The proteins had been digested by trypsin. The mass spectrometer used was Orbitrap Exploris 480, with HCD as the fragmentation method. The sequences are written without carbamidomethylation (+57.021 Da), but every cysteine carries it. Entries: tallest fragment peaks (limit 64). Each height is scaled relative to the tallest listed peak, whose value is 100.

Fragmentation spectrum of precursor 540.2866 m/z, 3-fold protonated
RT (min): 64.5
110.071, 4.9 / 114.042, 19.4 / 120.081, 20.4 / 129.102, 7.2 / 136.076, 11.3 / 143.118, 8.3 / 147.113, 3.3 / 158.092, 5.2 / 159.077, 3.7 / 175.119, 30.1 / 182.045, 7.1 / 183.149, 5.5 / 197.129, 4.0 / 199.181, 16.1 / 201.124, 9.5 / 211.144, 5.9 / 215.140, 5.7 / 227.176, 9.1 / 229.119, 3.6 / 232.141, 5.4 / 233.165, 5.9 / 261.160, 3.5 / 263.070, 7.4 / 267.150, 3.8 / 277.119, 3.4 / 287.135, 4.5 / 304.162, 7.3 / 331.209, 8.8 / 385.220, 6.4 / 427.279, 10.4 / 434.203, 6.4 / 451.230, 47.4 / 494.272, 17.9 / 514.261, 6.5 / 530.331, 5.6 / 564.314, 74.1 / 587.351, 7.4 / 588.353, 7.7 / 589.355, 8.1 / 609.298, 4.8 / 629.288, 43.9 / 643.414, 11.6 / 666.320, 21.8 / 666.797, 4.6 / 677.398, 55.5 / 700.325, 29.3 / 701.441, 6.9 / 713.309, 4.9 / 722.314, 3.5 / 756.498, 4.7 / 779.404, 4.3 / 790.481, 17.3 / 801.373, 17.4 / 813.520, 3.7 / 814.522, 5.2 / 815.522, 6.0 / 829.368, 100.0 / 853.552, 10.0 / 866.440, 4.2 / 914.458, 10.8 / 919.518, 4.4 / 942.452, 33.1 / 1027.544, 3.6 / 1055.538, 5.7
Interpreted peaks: Imm-F = 120.081, y1-NH3 = 158.092, y1 = 175.119, internal II-CO = 199.181, internal LD-CO = 201.124, internal II = 227.176, internal LD = 229.119, internal LF-CO = 233.165, internal LF = 261.160, internal FE = 277.119, y2-NH3 = 287.135, y2 = 304.162, b3 = 385.220, y3-NH3 = 434.203, y3 = 451.230, b4 = 514.261, y4 = 564.314, b5 = 629.288, y5 = 677.398, b6 = 700.325, y6 = 790.481, a7 = 801.373, b7 = 829.368, a8 = 914.458, y7 = 919.518, b8 = 942.452, a9 = 1027.544, b9 = 1055.538
Sequences that fit:
* RLDEDAEIILFER (prob. 0.99)
Calculated monoisotopic mass: 1617.8362 Da
Intensity explained: 69%
Cleavages seen: 10 of 12
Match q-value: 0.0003
Order taken from the database: R1-D3